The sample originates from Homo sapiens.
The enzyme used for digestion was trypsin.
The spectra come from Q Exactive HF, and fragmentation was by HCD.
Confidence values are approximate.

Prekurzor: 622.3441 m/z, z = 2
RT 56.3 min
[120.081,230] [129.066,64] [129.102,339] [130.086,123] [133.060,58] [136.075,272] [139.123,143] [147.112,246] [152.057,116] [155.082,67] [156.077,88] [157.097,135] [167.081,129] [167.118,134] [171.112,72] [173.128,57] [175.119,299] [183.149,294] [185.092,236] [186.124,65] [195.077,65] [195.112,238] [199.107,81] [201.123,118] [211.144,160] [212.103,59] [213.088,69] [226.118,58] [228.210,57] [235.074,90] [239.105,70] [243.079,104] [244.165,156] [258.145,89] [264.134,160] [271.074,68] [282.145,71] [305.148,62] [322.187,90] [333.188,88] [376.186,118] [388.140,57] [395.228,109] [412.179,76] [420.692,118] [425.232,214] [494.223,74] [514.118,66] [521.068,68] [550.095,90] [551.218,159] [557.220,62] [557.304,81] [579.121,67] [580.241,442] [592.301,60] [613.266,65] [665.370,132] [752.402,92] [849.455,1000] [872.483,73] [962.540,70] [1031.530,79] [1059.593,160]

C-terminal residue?
That is arginine (R).

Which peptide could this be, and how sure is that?
PSPLPSPQPAPR (99%)

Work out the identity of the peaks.
157.097 a2, 167.081 b2-H2O, 175.119 y1, 185.092 b2, 264.134 b3-H2O, 282.145 b3, 333.188 y6 2+, 395.228 b4, 425.232 y8 2+, 665.370 y6, 752.402 y7, 849.455 y8, 962.540 y9, 1059.593 y10

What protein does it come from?
Mitogen-activated protein kinase kinase kinase 11 (MAP3K11, Q16584), residues 788 to 799.

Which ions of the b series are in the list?
b2, b3 and b4.